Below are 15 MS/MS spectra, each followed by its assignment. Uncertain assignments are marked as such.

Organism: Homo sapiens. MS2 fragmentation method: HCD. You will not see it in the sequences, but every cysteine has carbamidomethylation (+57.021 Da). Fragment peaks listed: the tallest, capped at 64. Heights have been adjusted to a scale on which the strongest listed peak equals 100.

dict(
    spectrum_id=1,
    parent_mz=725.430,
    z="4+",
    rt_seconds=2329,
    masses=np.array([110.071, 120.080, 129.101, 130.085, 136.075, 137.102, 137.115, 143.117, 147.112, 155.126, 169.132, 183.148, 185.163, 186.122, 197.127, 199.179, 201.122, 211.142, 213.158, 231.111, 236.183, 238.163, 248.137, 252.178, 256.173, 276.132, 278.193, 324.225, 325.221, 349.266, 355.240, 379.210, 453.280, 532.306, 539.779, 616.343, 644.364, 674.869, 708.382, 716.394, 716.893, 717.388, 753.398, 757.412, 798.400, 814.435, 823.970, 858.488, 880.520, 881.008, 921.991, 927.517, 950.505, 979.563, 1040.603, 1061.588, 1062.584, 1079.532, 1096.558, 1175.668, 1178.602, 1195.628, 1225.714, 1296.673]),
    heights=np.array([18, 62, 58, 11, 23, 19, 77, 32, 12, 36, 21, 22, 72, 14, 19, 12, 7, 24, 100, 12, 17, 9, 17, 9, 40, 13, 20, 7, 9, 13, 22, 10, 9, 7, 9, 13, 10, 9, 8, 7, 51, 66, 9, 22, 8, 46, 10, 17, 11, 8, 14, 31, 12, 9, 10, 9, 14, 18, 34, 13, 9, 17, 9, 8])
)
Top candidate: VLIPVKQYPKFNFVGKILGPQGNTIK (confidence 0.90)
Monoisotopic mass: 2897.6895 Da
Explained intensity: 40%
Cleavages seen: 10 of 25
From protein: KH domain-containing, RNA-binding, signal transduction-associated protein 1 (KHDRBS1, Q07666)
Protein positions: 160-185
Order not shown by the fragments: V1-L2, P4-Y8, P9-V14, G15-K16, P20-Q21, G22-I25
Fragment ions: 120.080 = F immonium, 129.101 = y1-H2O, 130.085 = y1-NH3, 136.075 = Y immonium, 147.112 = y1, 185.163 = a2, 213.158 = b2, 324.225 = int(LIP), 325.221 = int(PVK), 379.210 = y7²⁺, 453.280 = int(PVKQ), 532.306 = y5, 616.343 = int(PVKQY), 757.412 = y7, 814.435 = y8, 858.488 = y23³⁺, 927.517 = y9, 979.563 = y18²⁺, 1040.603 = y10, 1175.668 = b21-NH3²⁺, 1225.714 = y12

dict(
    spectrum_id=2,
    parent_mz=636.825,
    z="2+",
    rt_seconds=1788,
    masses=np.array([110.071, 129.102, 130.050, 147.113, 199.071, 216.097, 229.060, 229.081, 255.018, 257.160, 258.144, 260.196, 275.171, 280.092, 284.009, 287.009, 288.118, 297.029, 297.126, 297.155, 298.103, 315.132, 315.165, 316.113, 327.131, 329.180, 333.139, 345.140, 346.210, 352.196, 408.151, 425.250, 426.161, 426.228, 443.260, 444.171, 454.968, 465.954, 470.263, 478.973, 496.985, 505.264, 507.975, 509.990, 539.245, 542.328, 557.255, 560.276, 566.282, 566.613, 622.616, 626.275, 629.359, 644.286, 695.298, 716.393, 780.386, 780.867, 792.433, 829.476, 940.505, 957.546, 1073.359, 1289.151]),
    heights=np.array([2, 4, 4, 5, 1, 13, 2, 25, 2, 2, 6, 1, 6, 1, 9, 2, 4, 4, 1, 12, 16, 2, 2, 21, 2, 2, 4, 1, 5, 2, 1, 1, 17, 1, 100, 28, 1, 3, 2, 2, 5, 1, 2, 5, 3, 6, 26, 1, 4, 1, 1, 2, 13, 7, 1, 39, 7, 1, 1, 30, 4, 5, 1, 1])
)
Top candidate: [Acetyl]-GESQLSSVPAQK (confidence 0.99)
Monoisotopic mass: 1271.6357 Da
Explained intensity: 82%
Cleavages seen: 10 of 11
From protein: 2'-5'-oligoadenylate synthase 2 (OAS2, P29728)
Protein positions: 4-15
Order not shown by the fragments: G1-E2
Fragment ions: 129.102 = y1-H2O, 147.113 = y1, 216.097 = int(SQ), 229.081 = b2, 257.160 = y2-H2O, 258.144 = y2-NH3, 275.171 = y2, 288.118 = a3, 297.155 = int(PAQ), 298.103 = b3-H2O, 316.113 = b3, 327.131 = int(ESQ-H2O), 329.180 = y3-NH3, 345.140 = int(ESQ), 346.210 = y3, 425.250 = y4-H2O, 426.161 = b4-H2O, 443.260 = y4, 444.171 = b4, 470.263 = y9-H2O²⁺, 539.245 = b5-H2O, 542.328 = y5, 557.255 = b5, 626.275 = b6-H2O, 629.359 = y6, 644.286 = b6, 716.393 = y7, 829.476 = y8, 940.505 = y9-NH3

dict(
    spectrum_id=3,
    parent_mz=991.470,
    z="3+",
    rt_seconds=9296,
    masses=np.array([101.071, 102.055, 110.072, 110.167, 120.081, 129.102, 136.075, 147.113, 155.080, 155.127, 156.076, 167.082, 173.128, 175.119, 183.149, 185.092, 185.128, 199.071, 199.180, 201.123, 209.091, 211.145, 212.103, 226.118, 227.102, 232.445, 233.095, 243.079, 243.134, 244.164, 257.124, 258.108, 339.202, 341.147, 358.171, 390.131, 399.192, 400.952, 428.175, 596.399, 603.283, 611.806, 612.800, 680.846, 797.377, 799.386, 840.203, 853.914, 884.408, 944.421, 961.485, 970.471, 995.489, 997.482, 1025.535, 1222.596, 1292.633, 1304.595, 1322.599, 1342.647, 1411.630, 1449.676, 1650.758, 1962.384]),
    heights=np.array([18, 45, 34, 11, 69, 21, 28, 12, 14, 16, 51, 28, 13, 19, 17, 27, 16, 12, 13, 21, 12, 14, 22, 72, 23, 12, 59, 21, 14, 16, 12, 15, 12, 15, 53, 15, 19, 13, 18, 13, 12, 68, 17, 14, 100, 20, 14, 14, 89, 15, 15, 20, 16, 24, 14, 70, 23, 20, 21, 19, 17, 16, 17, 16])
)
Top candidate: EMEPLGWIHTQPNESPQLSPQDVTTH via the M+1 peak (confidence 0.70) / EMEPLGWIHTQPN[Deamidated]ESPQLSPQDVTTH (confidence 0.20)
Either deamidation, or the instrument picked a heavier isotope.
From protein: Pre-mRNA-processing-splicing factor 8 (PRPF8, Q6P2Q9)
Protein positions: 2171-2196
Fragment ions (first sequence): 101.071 = Q immonium, 102.055 = a1, 110.072 = H immonium, 156.076 = y1, 167.082 = int(SP-H2O), 173.128 = int(LS-CO), 183.149 = int(PL-CO), 185.092 = int(SP), 201.123 = int(LS), 209.091 = int(EP-H2O), 211.145 = int(PL), 212.103 = int(PN), 226.118 = int(QP), 227.102 = int(EP), 233.095 = a2, 243.079 = b2-H2O, 257.124 = y2, 339.202 = int(PQL), 341.147 = int(PNE), 358.171 = y3, 390.131 = b3, 399.192 = y7²⁺, 428.175 = int(PNES), 603.283 = y11-NH3²⁺, 611.806 = y11²⁺, 797.377 = y7, 884.408 = y8, 997.482 = y9, 1222.596 = y11, 1304.595 = b11-H2O, 1322.599 = b11

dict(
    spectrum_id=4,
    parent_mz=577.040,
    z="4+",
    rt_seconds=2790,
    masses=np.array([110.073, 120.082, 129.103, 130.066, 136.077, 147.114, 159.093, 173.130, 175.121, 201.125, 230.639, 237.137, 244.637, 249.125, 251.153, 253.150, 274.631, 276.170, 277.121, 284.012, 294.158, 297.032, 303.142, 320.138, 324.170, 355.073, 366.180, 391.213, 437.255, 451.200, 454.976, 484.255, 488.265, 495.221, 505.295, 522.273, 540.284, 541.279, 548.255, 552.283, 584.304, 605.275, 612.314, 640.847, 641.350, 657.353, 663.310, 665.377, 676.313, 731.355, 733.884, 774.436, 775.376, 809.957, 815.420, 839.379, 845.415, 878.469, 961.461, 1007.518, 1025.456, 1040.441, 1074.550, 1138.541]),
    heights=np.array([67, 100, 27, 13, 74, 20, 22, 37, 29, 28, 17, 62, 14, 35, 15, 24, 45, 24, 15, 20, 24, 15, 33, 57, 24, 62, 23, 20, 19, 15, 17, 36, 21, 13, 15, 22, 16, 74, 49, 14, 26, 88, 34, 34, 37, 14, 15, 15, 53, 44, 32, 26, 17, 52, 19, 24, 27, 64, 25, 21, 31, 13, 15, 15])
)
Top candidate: VHGPPQDLSVHLWYAGPM[Oxidation]ER (confidence 0.99)
Monoisotopic mass: 2304.1110 Da
Explained intensity: 63%
Cleavages seen: 14 of 19
From protein: Proto-oncogene vav (VAV1, P15498)
Protein positions: 659-678
Order not shown by the fragments: V1-H2, L8-H11, M18-E19
Fragment ions: 110.073 = H immonium, 136.077 = Y immonium, 159.093 = W immonium, 173.130 = int(LS-CO), 175.121 = y1, 201.125 = int(LS), 237.137 = b2, 244.637 = b5²⁺, 251.153 = int(HL), 274.631 = y4²⁺, 294.158 = b3, 303.142 = y5²⁺, 324.170 = int(SVH), 366.180 = b7²⁺, 391.213 = b4, 437.255 = int(LSVH), 451.200 = y3, 484.255 = y4-CH4SO, 488.265 = b5, 541.279 = y5-CH4SO, 548.255 = y4, 584.304 = b11²⁺, 605.275 = y5, 612.314 = y6-CH4SO, 640.847 = b12²⁺, 641.350 = b12²⁺ isotope, 676.313 = y6, 731.355 = b7, 733.884 = b13²⁺, 775.376 = y7-CH4SO, 815.420 = b14²⁺, 839.379 = y7, 845.415 = y14²⁺, 961.461 = y8-CH4SO, 1025.456 = y8, 1074.550 = y9-CH4SO, 1138.541 = y9

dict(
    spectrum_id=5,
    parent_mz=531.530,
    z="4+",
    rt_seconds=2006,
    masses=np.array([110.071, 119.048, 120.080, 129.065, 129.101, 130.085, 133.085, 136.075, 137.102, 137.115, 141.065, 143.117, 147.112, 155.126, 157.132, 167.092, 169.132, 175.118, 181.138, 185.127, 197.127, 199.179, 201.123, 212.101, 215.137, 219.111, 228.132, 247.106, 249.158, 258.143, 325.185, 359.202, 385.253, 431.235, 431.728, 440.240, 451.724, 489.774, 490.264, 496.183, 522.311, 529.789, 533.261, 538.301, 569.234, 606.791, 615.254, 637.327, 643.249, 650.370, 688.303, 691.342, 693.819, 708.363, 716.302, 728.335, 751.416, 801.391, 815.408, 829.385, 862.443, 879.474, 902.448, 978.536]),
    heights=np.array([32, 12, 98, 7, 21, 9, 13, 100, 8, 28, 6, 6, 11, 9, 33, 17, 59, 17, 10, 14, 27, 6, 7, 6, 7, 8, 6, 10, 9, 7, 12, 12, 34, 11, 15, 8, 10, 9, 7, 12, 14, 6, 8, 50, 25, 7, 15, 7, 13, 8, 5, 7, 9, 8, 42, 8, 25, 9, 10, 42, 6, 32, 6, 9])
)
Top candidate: [Acetyl]-M[Oxidation]IPCDFLIPVQTQHPIR (confidence 0.90)
Monoisotopic mass: 2122.0704 Da
Explained intensity: 37%
Cleavages seen: 9 of 16
From protein: Glucose-6-phosphate isomerase (GPI, P06744)
Protein positions: 401-417
Order not shown by the fragments: M1-P3, C4-I8, P15-I16
Fragment ions: 110.071 = H immonium, 120.080 = F immonium, 175.118 = y1, 325.185 = int(PVQ), 359.202 = y9³⁺, 385.253 = y3, 431.235 = y7-H2O²⁺, 431.728 = y7-NH3²⁺, 440.240 = y7²⁺, 489.774 = y8²⁺, 522.311 = y4, 529.789 = y9-NH3²⁺, 538.301 = y9²⁺, 650.370 = y5, 691.342 = int(PVQTQH), 708.363 = precursor³⁺, 751.416 = y6, 862.443 = y14²⁺, 879.474 = y7, 978.536 = y8

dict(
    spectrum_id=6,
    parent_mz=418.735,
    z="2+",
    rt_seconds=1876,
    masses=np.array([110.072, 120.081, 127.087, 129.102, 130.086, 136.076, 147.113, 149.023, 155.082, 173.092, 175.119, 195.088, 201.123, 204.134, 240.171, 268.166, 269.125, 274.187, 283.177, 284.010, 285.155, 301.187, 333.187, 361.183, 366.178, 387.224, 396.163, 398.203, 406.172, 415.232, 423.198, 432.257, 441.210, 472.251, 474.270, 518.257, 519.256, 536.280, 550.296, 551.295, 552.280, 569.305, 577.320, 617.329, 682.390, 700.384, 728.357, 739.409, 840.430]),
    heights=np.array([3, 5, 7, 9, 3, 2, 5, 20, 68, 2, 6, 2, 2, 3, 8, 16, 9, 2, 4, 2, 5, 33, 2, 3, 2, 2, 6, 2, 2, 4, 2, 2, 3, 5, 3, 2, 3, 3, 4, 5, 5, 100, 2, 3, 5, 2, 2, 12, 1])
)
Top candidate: PGIPGNPGK (confidence 0.99)
Monoisotopic mass: 835.4552 Da
Explained intensity: 78%
Cleavages seen: 8 of 8
From protein: Complement C1q subcomponent subunit B (C1QB, P02746)
Protein positions: 80-88
Order not shown by the fragments: none
Fragment ions: 127.087 = a2, 129.102 = y1-H2O, 130.086 = y1-NH3, 147.113 = y1, 155.082 = b2, 204.134 = y2, 240.171 = a3, 268.166 = b3, 269.125 = int(PGN), 283.177 = y3-H2O, 285.155 = y6²⁺, 301.187 = y3, 333.187 = y7-NH3²⁺, 366.178 = int(PGNP), 398.203 = y4-NH3, 415.232 = y4, 423.198 = int(PGNPG), 472.251 = y5, 519.256 = b6-NH3, 536.280 = b6, 552.280 = y6-NH3, 569.305 = y6, 682.390 = y7, 739.409 = y8

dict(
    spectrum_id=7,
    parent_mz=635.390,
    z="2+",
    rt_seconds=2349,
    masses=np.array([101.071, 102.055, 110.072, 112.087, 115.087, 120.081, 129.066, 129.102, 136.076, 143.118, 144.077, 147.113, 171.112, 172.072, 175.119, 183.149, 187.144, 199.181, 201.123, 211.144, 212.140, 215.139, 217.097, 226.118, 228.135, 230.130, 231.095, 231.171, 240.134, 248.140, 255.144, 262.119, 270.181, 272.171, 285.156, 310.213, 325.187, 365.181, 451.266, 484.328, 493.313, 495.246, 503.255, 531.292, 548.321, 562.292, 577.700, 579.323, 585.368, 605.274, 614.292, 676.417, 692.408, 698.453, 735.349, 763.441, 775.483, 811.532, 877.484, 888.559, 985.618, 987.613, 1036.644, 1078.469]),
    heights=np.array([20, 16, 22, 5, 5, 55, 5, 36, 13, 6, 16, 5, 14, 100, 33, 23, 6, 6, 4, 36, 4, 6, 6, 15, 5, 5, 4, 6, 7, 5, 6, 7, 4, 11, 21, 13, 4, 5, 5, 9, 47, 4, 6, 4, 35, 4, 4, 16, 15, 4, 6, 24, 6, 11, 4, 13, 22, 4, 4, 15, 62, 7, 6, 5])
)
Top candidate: [Carbamyl]-QLPLVKPYLR (confidence 0.99)
Monoisotopic mass: 1268.7605 Da
Explained intensity: 55%
Cleavages seen: 8 of 9
Order not shown by the fragments: Y8-L9
Fragment ions: 101.071 = Q immonium, 112.087 = R-NH3 immonium, 136.076 = Y immonium, 144.077 = a1, 172.072 = b1, 175.119 = y1, 183.149 = int(LP-CO), 211.144 = int(LP), 285.156 = b2, 310.213 = int(PLV), 365.181 = b3-NH3, 451.266 = y3, 493.313 = y8²⁺, 531.292 = y4-NH3, 548.321 = y4, 676.417 = y5, 775.483 = y6, 888.559 = y7, 985.618 = y8

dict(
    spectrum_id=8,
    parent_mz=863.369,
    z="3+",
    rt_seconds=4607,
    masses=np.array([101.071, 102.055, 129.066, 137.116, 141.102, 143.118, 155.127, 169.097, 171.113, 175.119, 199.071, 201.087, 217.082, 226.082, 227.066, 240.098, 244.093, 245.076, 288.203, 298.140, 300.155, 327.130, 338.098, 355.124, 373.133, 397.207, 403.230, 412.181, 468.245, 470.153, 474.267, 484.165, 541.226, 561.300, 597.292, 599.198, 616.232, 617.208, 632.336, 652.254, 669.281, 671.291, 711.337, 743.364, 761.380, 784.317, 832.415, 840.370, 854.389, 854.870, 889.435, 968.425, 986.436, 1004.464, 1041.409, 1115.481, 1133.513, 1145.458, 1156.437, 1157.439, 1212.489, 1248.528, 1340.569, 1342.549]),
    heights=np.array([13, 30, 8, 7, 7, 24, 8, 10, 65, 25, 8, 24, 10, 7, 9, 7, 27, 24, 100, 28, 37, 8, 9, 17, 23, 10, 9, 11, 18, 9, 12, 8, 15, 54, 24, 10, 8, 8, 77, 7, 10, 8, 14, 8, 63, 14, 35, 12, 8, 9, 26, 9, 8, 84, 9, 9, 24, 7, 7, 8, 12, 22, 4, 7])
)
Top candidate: VAEPAENEQDEQDEN[Deamidated]GAEASADLR (confidence 0.99)
Monoisotopic mass: 2587.0794 Da
Explained intensity: 84%
Cleavages seen: 20 of 23
From protein: Moesin (MSN, P26038)
Protein positions: 472-495
Order not shown by the fragments: V1-A2, D10-Q12
Fragment ions: 101.071 = Q immonium, 102.055 = E immonium, 129.066 = int(GA), 141.102 = int(PA-CO), 143.118 = a2, 169.097 = int(PA), 171.113 = b2, 175.119 = y1, 201.087 = int(AE), 217.082 = int(DE-CO), 226.082 = int(EN-H2O), 227.066 = int(DE-H2O), 244.093 = int(EN), 245.076 = int(DE), 288.203 = y2, 298.140 = int(AEP), 300.155 = b3, 355.124 = int(ENE-H2O), 373.133 = int(ENE), 397.207 = b4, 403.230 = y3, 412.181 = int(PAEN), 468.245 = b5, 474.267 = y4, 541.226 = int(PAENE), 561.300 = y5, 597.292 = b6, 632.336 = y6, 669.281 = int(PAENEQ), 711.337 = b7, 743.364 = y7-H2O, 761.380 = y7, 832.415 = y8, 840.370 = b8, 889.435 = y9, 968.425 = b9, 1004.464 = y10, 1133.513 = y11, 1248.528 = y12, 1340.569 = b12

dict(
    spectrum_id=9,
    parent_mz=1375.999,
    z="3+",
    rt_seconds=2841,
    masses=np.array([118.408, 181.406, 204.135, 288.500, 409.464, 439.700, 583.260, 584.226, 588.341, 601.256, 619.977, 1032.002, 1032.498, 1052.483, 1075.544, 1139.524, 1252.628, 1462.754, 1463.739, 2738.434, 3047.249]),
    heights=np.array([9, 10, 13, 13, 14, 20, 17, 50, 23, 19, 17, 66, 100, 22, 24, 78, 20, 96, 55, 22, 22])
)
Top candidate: GSEWRTFSNDKATKDPSRVGDSQNPLLSDGDLSTM[Oxidation]IGK (confidence 0.60)
Fragment ions: 204.135 = y2, 1032.002 = y20²⁺, 1032.498 = b18²⁺, 1052.483 = y10, 1139.524 = y11, 1252.628 = y12, 1462.754 = y14

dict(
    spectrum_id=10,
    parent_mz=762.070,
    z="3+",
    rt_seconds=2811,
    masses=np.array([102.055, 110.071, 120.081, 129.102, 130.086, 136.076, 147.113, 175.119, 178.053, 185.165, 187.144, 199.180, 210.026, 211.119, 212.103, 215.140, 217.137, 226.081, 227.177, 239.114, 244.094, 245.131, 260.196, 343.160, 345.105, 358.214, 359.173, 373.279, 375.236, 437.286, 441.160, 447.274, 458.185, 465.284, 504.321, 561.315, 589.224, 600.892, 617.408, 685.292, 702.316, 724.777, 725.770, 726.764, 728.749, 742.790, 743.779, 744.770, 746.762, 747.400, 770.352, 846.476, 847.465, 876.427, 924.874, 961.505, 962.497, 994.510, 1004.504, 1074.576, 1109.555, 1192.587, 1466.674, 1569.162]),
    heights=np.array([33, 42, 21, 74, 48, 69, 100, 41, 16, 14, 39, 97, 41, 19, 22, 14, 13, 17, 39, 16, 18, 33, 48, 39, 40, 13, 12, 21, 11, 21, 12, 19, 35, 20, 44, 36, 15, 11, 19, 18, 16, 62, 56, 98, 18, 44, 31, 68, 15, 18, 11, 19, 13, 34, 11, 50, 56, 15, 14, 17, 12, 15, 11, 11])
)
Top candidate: [Acetyl]-RHPKYNRDTLDNDIMLIK (confidence 0.99)
Monoisotopic mass: 2283.1794 Da
Explained intensity: 40%
Cleavages seen: 10 of 17
From protein: Trypsin-3 (PRSS3, P35030)
Protein positions: 152-169
Order not shown by the fragments: R1-K4, Y5-D8, N12-D13
Fragment ions: 110.071 = H immonium, 129.102 = y1-H2O, 130.086 = y1-NH3, 136.076 = Y immonium, 147.113 = y1, 187.144 = y3²⁺, 260.196 = y2, 343.160 = int(LDN), 345.105 = int(DND), 358.214 = int(IML), 373.279 = y3, 458.185 = int(LDND), 504.321 = y4, 561.315 = b4, 617.408 = y5, 846.476 = y7, 961.505 = y8, 1004.504 = b16-NH3²⁺, 1074.576 = y9, 1109.555 = b8, 1192.587 = b9-H2O

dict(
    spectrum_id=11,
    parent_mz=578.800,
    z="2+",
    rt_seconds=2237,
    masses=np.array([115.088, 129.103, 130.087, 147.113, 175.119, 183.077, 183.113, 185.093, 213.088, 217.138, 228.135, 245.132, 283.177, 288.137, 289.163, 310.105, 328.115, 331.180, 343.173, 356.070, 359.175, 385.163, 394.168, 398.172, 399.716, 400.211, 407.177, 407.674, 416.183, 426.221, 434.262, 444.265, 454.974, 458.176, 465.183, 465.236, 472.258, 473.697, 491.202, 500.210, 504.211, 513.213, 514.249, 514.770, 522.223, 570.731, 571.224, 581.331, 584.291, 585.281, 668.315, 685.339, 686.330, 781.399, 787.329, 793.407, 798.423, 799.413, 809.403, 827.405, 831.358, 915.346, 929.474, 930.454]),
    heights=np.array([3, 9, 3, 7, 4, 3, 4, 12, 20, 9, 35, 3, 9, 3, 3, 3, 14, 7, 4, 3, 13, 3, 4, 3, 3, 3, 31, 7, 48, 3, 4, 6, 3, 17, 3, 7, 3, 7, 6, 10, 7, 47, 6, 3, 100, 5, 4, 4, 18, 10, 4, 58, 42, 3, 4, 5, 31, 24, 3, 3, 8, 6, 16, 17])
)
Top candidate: AGVMITASHNR (confidence 0.99)
Monoisotopic mass: 1155.5819 Da
Explained intensity: 27%
Cleavages seen: 8 of 10
From protein: Glucose 1,6-bisphosphate synthase (PGM2L1, Q6PCE3)
Protein positions: 168-178
Order not shown by the fragments: A1-G2, A7-S8
Fragment ions: 175.119 = y1, 228.135 = b3, 288.137 = int(GVM), 289.163 = y2, 331.180 = a4, 343.173 = y6²⁺, 359.175 = b4, 399.716 = y7²⁺, 426.221 = y3, 444.265 = a5, 465.236 = y8²⁺, 472.258 = b5, 514.770 = y9²⁺, 584.291 = y5, 668.315 = y6-NH3, 685.339 = y6, 781.399 = y7-NH3, 798.423 = y7

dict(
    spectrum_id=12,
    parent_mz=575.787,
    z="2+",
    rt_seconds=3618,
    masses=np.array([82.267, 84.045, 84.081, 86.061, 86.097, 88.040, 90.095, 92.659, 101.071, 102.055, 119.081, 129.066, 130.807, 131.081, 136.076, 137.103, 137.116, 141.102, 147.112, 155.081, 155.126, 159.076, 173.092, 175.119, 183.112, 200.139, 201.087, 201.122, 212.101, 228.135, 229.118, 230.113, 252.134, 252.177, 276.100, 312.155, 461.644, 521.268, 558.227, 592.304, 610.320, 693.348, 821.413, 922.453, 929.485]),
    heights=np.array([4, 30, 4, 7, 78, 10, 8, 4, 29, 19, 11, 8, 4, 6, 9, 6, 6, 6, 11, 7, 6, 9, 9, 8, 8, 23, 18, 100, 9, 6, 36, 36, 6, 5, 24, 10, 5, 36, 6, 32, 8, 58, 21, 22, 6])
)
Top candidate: DLTQTASSTAR (confidence 0.90)
Monoisotopic mass: 1149.5626 Da
Explained intensity: 71%
Cleavages seen: 6 of 10
Order not shown by the fragments: D1-L2, S7-A10
Fragment ions: 84.045 = Q-NH3 immonium, 86.097 = L/I immonium, 88.040 = a1, 101.071 = Q immonium, 131.081 = int(AS-CO), 155.081 = int(TA-H2O), 159.076 = int(AS), 173.092 = int(TA), 175.119 = y1, 201.122 = a2, 212.101 = int(TQ-H2O), 229.118 = b2, 230.113 = int(TQ), 252.134 = y5-H2O²⁺, 312.155 = b3-H2O, 521.268 = y5, 592.304 = y6, 693.348 = y7, 821.413 = y8, 922.453 = y9

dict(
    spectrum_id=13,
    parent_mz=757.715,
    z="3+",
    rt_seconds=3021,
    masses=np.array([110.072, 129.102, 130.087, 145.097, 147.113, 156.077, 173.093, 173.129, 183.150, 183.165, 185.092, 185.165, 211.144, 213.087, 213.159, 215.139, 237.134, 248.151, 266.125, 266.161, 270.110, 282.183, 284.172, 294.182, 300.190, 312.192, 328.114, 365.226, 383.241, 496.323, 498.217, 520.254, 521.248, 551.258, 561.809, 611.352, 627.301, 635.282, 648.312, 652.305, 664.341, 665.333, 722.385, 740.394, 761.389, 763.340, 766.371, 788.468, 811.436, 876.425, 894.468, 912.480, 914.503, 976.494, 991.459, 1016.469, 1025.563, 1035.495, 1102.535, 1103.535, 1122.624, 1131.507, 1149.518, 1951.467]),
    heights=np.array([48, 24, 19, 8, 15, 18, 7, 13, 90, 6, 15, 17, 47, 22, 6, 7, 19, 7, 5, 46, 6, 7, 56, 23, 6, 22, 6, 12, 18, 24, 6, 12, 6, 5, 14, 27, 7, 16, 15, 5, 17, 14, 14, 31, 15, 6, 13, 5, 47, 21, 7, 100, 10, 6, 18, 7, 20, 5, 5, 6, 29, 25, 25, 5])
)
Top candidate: DPDGLHQLDGTPLTAEDIVHK (confidence 0.99)
Monoisotopic mass: 2270.1179 Da
Explained intensity: 85%
Cleavages seen: 17 of 20
From protein: Secretogranin-3 (SCG3, Q8WXD2)
Protein positions: 134-154
Order not shown by the fragments: D1-P2, G4-L5, G10-T11
Fragment ions: 110.072 = H immonium, 129.102 = y1-H2O, 130.087 = y1-NH3, 145.097 = int(TA-CO), 147.113 = y1, 173.093 = int(TA), 183.150 = int(PL-CO), 185.092 = a2, 185.165 = int(IV-CO), 211.144 = int(PL), 213.087 = b2, 213.159 = int(IV), 215.139 = int(LT), 237.134 = int(VH), 266.125 = int(HQ), 266.161 = y2-H2O, 270.110 = int(PDG), 284.172 = y2, 294.182 = int(TPL-H2O), 312.192 = int(TPL), 328.114 = b3, 383.241 = y3, 496.323 = y4, 498.217 = b5, 520.254 = int(PDGLH), 561.809 = y10²⁺, 611.352 = y5, 627.301 = int(PLTAED), 635.282 = b6, 648.312 = int(PDGLHQ), 722.385 = y6-H2O, 740.394 = y6, 763.340 = b7, 766.371 = b15²⁺, 811.436 = y7, 876.425 = b8, 894.468 = y8-H2O, 912.480 = y8, 991.459 = b9, 1025.563 = y9, 1122.624 = y10, 1131.507 = b11-H2O, 1149.518 = b11

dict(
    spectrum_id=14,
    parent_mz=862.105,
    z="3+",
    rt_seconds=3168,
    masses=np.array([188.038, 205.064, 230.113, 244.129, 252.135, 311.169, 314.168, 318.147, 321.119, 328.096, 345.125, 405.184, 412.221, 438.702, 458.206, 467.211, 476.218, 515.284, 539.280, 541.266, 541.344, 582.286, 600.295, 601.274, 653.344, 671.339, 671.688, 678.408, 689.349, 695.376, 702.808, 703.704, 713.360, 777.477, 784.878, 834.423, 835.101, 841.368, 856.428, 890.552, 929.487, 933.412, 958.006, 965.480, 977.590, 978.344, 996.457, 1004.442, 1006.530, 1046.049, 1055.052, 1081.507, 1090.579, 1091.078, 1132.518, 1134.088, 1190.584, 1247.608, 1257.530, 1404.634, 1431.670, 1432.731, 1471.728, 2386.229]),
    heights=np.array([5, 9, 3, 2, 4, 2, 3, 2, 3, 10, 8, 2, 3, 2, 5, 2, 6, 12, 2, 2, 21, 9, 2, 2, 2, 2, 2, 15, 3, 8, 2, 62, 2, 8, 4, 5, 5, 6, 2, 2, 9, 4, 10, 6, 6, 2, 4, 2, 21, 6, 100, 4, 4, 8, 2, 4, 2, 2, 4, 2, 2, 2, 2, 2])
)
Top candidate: GM[Oxidation]LSAPPGPGGGGGGAGGGAQSLVHPGLVR (confidence 0.90)
Monoisotopic mass: 2583.2976 Da
Explained intensity: 53%
Cleavages seen: 12 of 29
From protein: POU domain, class 3, transcription factor 3 (POU3F3, P20264)
Protein positions: 232-261
Order not shown by the fragments: G1-M2, P9-Q21, P26-R30
Fragment ions: 205.064 = b2, 252.135 = int(PPG), 318.147 = b3, 405.184 = b4, 412.221 = b5-CH4SO, 458.206 = b5-H2O, 476.218 = b5, 541.344 = y5, 678.408 = y6, 777.477 = y7, 856.428 = precursor-NH3³⁺, 890.552 = y8, 929.487 = y22²⁺, 958.006 = y23²⁺, 977.590 = y9, 1006.530 = y24²⁺, 1046.049 = y25-H2O²⁺, 1055.052 = y25²⁺, 1090.579 = y26²⁺, 1091.078 = y26²⁺ isotope, 1134.088 = y27²⁺

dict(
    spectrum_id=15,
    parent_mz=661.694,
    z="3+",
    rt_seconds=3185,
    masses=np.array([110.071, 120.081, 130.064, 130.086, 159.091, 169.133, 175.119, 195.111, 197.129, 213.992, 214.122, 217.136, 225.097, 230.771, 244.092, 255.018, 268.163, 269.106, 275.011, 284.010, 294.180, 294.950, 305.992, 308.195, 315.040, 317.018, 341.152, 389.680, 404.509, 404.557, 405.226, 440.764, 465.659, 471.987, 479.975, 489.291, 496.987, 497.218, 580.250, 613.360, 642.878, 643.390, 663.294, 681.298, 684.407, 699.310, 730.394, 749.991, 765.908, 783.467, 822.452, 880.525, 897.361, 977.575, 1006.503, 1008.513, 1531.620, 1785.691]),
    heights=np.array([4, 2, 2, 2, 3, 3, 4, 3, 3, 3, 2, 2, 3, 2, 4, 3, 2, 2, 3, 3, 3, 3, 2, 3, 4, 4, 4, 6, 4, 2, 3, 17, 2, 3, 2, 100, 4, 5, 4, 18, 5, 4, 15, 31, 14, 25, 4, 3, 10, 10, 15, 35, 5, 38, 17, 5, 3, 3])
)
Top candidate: HMDITTPPLPPVAPEVLR (confidence 0.99)
Monoisotopic mass: 1982.0659 Da
Explained intensity: 73%
Cleavages seen: 9 of 17
From protein: Constitutive coactivator of PPAR-gamma-like protein 1 (FAM120A, Q9NZB2)
Protein positions: 540-557
Order not shown by the fragments: H1-M2, D3-I4, P7-L9, P14-L17
Fragment ions: 110.071 = H immonium, 169.133 = int(PV-CO), 175.119 = y1, 195.111 = int(PP), 197.129 = int(PV), 268.163 = int(PVA), 269.106 = b2, 294.180 = int(PPV), 308.195 = int(PPL), 341.152 = b6-H2O²⁺, 389.680 = b7-H2O²⁺, 440.764 = y8²⁺, 489.291 = y9²⁺, 497.218 = b4, 580.250 = b5-H2O, 613.360 = y5, 642.878 = y12²⁺, 681.298 = b6-H2O, 684.407 = y6, 699.310 = b6, 783.467 = y7, 880.525 = y8, 977.575 = y9, 1006.503 = b9